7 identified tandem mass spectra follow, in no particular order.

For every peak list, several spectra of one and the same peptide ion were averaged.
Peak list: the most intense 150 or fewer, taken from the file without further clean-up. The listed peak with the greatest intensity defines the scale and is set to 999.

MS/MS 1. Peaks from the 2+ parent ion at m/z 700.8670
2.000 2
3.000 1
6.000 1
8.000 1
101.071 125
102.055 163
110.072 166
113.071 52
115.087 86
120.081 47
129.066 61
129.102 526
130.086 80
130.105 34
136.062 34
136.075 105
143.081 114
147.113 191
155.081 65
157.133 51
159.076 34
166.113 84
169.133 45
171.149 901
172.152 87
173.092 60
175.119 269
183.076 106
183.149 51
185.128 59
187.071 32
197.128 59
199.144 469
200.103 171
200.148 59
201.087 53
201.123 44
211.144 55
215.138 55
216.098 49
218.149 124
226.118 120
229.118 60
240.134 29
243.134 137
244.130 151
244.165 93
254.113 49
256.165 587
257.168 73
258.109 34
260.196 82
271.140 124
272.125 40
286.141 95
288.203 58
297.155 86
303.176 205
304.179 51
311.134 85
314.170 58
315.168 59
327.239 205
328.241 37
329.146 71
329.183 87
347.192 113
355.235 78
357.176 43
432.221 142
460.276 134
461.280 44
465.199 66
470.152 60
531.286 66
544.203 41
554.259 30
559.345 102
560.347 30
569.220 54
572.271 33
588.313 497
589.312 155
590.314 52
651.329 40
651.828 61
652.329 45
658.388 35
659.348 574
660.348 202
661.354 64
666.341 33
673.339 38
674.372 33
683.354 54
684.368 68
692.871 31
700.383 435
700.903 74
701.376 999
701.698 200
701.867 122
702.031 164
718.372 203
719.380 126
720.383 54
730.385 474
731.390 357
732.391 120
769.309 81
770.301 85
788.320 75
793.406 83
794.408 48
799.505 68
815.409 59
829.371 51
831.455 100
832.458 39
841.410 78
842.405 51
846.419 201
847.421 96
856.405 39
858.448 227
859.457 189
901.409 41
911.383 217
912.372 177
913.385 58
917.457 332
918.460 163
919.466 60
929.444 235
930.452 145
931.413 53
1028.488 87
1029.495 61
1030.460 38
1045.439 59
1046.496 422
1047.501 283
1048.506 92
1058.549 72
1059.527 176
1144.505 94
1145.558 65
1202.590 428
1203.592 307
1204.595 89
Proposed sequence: VVGVEADGDVIEAK
P(correct): 99%
Not ruled out: none found
Formula: C60H101N15O23; Explained intensity: 38%
Peak assignments:
ion	m/z
imm E	102.055
y1-H2O+	129.102
y1-NH3+	130.086
y1-H2O+ iso1	130.105
y1+	147.113
a2+	171.149
a2+ iso1	172.152
b2+	199.144
b2+ iso1	200.148
y2-NH3+	201.123
y2+	218.149
b3+	256.165
b3+ iso1	257.168
GDV internal	272.125
GVE internal	286.141
IEA internal	314.170
a4+	327.239
a4+ iso1	328.241
y3-H2O+	329.183
y3+	347.192
b4+	355.235
GVEA internal	357.176
y4+	460.276
y4+ iso1	461.280
y5+	559.345
y5+ iso1	560.347
y13++	651.329
y13++ iso1	651.828
y13++ iso2	652.329
y6+	674.372
y8+	846.419
y8+ iso1	847.421
y9+	917.457
y9+ iso1	918.460
y9+ iso2	919.466
y10-H2O+	1028.488
y10-H2O+ iso1	1029.495
y10+	1046.496
y10+ iso1	1047.501
y10+ iso2	1048.506
y11+	1145.558
y12+	1202.590
y12+ iso1	1203.592
y12+ iso2	1204.595

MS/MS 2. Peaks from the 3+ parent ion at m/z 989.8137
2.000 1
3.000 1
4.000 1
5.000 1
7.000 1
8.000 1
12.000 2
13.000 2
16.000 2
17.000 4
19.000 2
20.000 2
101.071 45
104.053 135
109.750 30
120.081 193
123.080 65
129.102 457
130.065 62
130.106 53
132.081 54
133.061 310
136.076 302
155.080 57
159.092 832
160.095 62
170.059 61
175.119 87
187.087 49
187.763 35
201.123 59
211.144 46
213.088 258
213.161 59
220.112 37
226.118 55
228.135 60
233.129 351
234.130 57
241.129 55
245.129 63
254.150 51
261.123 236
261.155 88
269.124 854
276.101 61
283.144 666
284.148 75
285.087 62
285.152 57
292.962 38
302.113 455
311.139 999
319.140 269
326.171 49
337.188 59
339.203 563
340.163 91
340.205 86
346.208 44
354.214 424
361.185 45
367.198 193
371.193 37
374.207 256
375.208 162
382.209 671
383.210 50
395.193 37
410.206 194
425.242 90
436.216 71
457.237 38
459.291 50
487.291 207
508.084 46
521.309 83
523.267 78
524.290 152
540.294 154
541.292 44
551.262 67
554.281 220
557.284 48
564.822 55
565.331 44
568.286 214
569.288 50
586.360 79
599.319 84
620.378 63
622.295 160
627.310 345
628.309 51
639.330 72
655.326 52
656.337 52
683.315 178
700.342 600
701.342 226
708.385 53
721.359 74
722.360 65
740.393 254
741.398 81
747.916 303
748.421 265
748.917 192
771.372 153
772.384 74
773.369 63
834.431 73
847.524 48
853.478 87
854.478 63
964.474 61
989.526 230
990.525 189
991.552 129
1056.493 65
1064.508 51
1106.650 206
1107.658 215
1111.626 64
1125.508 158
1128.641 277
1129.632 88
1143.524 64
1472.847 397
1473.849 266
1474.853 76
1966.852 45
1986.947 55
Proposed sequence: YFVPDVLETC(cam)QLSMGLTELAPGNLWN
P(correct): 90%
Not ruled out: none found
Formula: C134H203N31O41S2; Explained intensity: 49%
Peak assignments:
ion	m/z
imm Q	101.071
imm M	104.053
imm F	120.081
y1+	133.061
imm Y	136.076
imm W	159.092
imm W iso1	160.095
APG internal	226.118
PGN internal	269.124
SMG internal	276.101
a2+	283.144
a2+ iso1	284.148
GNL internal	285.152
y2-NH3+	302.113
b2+	311.139
y2+	319.140
LAPG internal	339.203
APGN internal	340.163
LAPG internal iso1	340.205
a3+	382.209
a3+ iso1	383.210
b3+	410.206
PDVL internal	425.242
PDVLE internal	554.281
PGNLW internal	568.286
PGNLW internal iso1	569.288
b5+	622.295
PDVLET internal	655.326
y6-NH3+	683.315
y6+	700.342
y6+ iso1	701.342
b6+	721.359
b6+ iso1	722.360
y7+	771.372
y7+ iso1	772.384
b7+	834.431
b9+	1064.508
y18-H2O+	1986.947

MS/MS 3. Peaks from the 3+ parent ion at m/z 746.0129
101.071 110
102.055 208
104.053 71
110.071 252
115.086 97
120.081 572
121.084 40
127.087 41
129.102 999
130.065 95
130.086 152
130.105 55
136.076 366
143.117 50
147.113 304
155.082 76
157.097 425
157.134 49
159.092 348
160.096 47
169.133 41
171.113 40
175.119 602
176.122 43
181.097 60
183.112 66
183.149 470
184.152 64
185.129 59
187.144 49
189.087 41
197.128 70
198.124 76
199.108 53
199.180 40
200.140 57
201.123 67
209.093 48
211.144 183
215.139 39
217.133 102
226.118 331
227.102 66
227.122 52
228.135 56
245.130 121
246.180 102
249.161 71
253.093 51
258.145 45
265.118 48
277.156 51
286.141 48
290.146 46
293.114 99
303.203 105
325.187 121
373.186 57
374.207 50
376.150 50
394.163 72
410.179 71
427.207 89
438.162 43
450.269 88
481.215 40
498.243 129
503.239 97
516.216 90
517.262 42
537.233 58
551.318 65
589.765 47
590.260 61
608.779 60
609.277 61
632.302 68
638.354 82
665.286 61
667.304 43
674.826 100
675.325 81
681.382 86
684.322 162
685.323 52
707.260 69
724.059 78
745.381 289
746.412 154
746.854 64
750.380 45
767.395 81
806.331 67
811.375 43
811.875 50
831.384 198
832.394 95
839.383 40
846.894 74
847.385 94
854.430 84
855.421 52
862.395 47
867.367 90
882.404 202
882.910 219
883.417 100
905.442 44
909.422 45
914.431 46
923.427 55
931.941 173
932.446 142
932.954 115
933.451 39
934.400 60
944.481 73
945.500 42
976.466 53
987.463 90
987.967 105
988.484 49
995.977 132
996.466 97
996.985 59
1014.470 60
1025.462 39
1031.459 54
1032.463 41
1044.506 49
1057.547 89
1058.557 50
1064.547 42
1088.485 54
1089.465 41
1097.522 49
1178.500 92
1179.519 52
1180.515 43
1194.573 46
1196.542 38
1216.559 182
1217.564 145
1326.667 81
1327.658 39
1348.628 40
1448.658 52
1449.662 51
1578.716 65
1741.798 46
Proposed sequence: GVEPIYETMPGWSESTFGVK, carrying a sodium ion in place of a proton (+21.982 Da) at an undetermined site
P(correct): 99%
Not ruled out: none found
Peak assignments:
ion	m/z
imm E	102.055
imm M	104.053
imm F	120.081
imm F iso1	121.084
a2+	129.102
y1-NH3+	130.086
a2+ iso1	130.105
imm Y	136.076
y1+	147.113
b2+	157.097
imm W	159.092
imm W iso1	160.096
y2+	246.180
y3+	303.203
PIY internal	374.207
YET-H2O internal	376.150
YET internal	394.163
y4+	450.269
y5+	551.318
y6+	638.354
y7-NH3+	750.380
y7+	767.395
y8+	854.430
y8+ iso1	855.421
y18-H2O++	1031.459
y10+	1097.522
b11-H2O+	1178.500
b11-H2O+ iso1	1179.519
b11-H2O+ iso2	1180.515
y11+	1194.573
b11+	1196.542

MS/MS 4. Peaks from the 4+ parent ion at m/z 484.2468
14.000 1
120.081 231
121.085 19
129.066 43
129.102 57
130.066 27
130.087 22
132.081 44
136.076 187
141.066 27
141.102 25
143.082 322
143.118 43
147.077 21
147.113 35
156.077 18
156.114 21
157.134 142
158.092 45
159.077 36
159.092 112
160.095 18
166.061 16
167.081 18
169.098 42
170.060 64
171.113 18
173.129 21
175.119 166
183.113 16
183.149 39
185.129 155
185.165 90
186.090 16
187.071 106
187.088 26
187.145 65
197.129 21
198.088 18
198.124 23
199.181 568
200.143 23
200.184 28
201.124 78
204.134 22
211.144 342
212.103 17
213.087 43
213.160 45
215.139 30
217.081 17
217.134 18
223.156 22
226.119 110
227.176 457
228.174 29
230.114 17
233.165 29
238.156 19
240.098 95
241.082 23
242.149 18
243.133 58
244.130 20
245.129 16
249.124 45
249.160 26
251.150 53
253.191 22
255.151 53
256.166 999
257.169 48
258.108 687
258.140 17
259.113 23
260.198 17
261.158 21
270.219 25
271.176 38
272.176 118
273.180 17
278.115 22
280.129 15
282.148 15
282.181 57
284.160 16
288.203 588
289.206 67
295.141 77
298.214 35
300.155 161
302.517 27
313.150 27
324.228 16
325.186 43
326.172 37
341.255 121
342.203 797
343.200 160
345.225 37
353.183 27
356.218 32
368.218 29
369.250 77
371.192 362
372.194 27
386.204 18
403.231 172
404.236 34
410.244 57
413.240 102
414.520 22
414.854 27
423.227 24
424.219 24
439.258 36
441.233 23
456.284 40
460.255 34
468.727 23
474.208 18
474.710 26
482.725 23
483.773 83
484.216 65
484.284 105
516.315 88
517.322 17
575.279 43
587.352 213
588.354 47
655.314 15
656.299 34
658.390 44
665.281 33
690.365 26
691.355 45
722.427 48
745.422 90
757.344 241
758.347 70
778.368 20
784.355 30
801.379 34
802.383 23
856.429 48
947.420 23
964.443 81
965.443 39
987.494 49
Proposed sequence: WIDKEEYPQSAAIDLR
P(correct): 99%
Not ruled out: none found
Formula: C87H132N22O28; Explained intensity: 43%
Peak assignments:
ion	m/z
imm Y	136.076
y1-NH3+	158.092
imm W	159.092
imm W iso1	160.095
y1+	175.119
SAA-H2O internal	212.103
SAA internal	230.114
AAI internal	256.166
AAI internal iso1	257.169
y2-NH3+	271.176
a2+	272.176
a2+ iso1	273.180
y2+	288.203
y2+ iso1	289.206
PQS-H2O internal	295.141
AID internal	300.155
PQS internal	313.150
IDL internal	342.203
SAAI internal	343.200
AAID internal	371.192
AAID internal iso1	372.194
y3-NH3+	386.204
y3+	403.231
y3+ iso1	404.236
AIDL internal	413.240
b7-NH3++	474.208
y4+	516.315
y4+ iso1	517.322
y5+	587.352
y5+ iso1	588.354
b5-NH3+	655.314
y6+	658.390
y7+	745.422
b6-NH3+	784.355
b6+	801.379
b6+ iso1	802.383
b7-NH3+	947.420
b7+	964.443
b7+ iso1	965.443

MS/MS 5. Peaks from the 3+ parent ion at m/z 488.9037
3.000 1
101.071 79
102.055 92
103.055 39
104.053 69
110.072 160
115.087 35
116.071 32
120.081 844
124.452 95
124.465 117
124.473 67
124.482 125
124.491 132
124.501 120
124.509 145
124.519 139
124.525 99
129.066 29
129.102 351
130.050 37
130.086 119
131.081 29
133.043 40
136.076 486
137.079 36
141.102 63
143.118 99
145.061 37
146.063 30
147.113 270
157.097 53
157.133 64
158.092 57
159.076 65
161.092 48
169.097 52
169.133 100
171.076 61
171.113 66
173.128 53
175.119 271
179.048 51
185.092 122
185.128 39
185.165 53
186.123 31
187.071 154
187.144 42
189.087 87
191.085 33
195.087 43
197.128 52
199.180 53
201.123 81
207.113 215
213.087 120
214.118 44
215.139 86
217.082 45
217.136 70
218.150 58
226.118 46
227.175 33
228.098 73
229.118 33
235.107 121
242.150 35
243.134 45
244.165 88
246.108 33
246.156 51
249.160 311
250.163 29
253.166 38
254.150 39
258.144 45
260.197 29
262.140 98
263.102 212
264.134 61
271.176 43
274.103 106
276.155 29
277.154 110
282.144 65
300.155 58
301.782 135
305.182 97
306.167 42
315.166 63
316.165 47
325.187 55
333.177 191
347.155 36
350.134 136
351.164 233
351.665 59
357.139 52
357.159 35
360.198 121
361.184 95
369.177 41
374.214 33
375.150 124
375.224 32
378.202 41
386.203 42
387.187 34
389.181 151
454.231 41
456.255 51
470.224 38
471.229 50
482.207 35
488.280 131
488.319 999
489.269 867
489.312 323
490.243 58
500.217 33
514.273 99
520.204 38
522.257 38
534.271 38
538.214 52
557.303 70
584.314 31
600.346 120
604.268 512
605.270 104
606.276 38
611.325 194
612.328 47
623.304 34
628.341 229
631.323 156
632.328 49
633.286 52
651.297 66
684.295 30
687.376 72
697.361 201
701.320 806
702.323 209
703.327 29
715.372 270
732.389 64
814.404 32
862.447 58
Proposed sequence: YITSGELPDENAR
P(correct): 99%
Not ruled out: none found
Formula: C62H97N17O24; Explained intensity: 27%
Peak assignments:
ion	m/z
imm E	102.055
imm Y	136.076
imm Y iso1	137.079
y1-NH3+	158.092
y1+	175.119
TSG-H2O internal	228.098
TSG internal	246.108
y2+	246.156
a2+	249.160
a2+ iso1	250.163
SGE internal	274.103
b2+	277.154
GEL-H2O internal	282.144
GEL internal	300.155
y6++	351.164
y6++ iso1	351.665
y3+	360.198
TSGE internal	375.150
b3+	378.202
SGEL internal	387.187
y4-H2O+	471.229
b5+	522.257
y5+	604.268
y5+ iso1	605.270
y5+ iso2	606.276
a6+	623.304
b6-H2O+	633.286
b6+	651.297
y6-NH3+	684.295
y6+	701.320
y6+ iso1	702.323
y6+ iso2	703.327
y7+	814.404

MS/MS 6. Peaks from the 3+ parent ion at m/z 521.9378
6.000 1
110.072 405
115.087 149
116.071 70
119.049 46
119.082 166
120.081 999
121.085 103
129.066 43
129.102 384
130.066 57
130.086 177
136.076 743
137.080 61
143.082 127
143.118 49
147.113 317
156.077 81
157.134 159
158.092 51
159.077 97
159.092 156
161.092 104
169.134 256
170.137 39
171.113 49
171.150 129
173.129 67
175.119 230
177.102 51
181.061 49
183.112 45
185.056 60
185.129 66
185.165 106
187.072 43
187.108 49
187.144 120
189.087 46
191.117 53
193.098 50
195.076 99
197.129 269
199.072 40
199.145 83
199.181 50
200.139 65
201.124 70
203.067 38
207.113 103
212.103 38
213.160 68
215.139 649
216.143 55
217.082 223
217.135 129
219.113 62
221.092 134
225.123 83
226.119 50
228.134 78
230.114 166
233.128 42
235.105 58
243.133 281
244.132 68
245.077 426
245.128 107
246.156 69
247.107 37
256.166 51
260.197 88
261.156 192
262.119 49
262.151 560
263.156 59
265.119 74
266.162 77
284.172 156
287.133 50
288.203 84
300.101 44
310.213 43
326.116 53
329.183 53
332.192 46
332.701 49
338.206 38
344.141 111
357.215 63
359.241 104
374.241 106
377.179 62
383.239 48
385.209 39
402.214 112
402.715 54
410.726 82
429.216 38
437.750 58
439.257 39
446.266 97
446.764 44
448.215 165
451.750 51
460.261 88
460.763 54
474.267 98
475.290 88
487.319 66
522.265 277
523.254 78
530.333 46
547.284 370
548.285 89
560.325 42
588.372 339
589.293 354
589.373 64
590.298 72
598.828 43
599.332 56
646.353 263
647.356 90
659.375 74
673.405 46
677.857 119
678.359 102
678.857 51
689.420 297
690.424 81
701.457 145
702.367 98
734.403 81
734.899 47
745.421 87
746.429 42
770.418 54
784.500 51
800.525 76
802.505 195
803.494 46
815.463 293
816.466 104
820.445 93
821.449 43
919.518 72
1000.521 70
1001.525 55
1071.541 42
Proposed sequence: YGFPVSTMHIVANK
P(correct): 90%
Not ruled out: none found
Formula: C72H110N18O19S; Explained intensity: 23%
Peak assignments:
ion	m/z
imm H	110.072
imm F	120.081
imm F iso1	121.085
y1-H2O+	129.102
y1-NH3+	130.086
imm Y	136.076
imm Y iso1	137.080
y1+	147.113
y3-NH3++	158.092
a2+	193.098
b2+	221.092
y2-NH3+	244.132
y2+	261.156
y3+	332.192
y6-NH3++	332.701
PVST internal	385.209
y11++	598.828
y11++ iso1	599.332
y9+	1000.521
y9+ iso1	1001.525

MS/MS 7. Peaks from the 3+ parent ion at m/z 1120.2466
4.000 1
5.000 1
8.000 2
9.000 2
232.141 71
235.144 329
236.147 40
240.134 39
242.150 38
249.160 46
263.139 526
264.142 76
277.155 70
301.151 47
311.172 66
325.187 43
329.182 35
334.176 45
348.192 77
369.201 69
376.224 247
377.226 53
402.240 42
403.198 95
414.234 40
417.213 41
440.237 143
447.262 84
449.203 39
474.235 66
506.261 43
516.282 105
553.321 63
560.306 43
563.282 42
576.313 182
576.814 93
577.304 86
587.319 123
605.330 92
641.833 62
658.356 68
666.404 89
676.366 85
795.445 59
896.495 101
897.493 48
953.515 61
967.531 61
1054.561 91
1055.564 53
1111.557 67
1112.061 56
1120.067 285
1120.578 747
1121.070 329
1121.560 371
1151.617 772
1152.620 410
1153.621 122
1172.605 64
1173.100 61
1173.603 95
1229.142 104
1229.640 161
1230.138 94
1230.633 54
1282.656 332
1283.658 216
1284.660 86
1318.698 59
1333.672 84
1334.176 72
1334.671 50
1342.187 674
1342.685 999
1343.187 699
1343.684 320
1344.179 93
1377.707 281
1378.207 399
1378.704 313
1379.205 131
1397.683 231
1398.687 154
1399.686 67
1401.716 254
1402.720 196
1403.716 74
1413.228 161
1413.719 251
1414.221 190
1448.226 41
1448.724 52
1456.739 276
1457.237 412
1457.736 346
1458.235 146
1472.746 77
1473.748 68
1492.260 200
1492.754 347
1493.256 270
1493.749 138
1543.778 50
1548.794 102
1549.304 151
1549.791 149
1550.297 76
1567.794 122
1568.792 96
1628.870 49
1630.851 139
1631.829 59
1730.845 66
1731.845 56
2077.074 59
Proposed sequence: VYLASAAPEIRFPNVYGIDMPSATELIAHGR
P(correct): 99%
Not ruled out: none found
Formula: C152H236N40O44S; Explained intensity: 80%
Peak assignments:
ion	m/z
y2+	232.141
a2+	235.144
a2+ iso1	236.147
AAP internal	240.134
YL-CO internal	249.160
b2+	263.139
b2+ iso1	264.142
YL internal	277.155
ASAA internal	301.151
PNV internal	311.172
YGI internal	334.176
YLA internal	348.192
y3+	369.201
b3+	376.224
b3+ iso1	377.226
y4+	440.237
b4+	447.262
YGID internal	449.203
PNVY internal	474.235
b5-H2O+	516.282
y5+	553.321
y11++	576.313
y11++ iso1	576.814
b6-H2O+	587.319
b6+	605.330
y12++	641.833
b7-H2O+	658.356
y6+	666.404
b7+	676.366
y7+	795.445
y8+	896.495
y8+ iso1	897.493
y9+	967.531
y10+	1054.561
y10+ iso1	1055.564
y11+	1151.617
y11+ iso1	1152.620
y11+ iso2	1153.621
y21++	1172.605
y21++ iso1	1173.100
y21++ iso2	1173.603
y22++	1229.142
y22++ iso1	1229.640
y22++ iso2	1230.138
y22++ iso3	1230.633
y12+	1282.656
y12+ iso1	1283.658
y12+ iso2	1284.660
y24-NH3++	1333.672
y24-NH3++ iso1	1334.176
y24-NH3++ iso2	1334.671
y24++	1342.187
y24++ iso1	1342.685
y24++ iso2	1343.187
y24++ iso3	1343.684
y25++	1377.707
y25++ iso1	1378.207
y25++ iso2	1378.704
y25++ iso3	1379.205
y13+	1397.683
y13+ iso1	1398.687
y13+ iso2	1399.686
y26++	1413.228
y26++ iso1	1413.719
y26++ iso2	1414.221
y27-NH3++	1448.226
y27-NH3++ iso1	1448.724
y27++	1456.739
y27++ iso1	1457.237
y27++ iso2	1457.736
y27++ iso3	1458.235
y28++	1492.260
y28++ iso1	1492.754
y28++ iso2	1493.256
y28++ iso3	1493.749
y29++	1548.794
y29++ iso1	1549.304
y29++ iso2	1549.791
y29++ iso3	1550.297
y15+	1567.794
y15+ iso1	1568.792
b15+	1628.870
y16+	1730.845
y16+ iso1	1731.845
b19+	2077.074

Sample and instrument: Species of origin: Escherichia coli. Fragment ions were generated by HCD.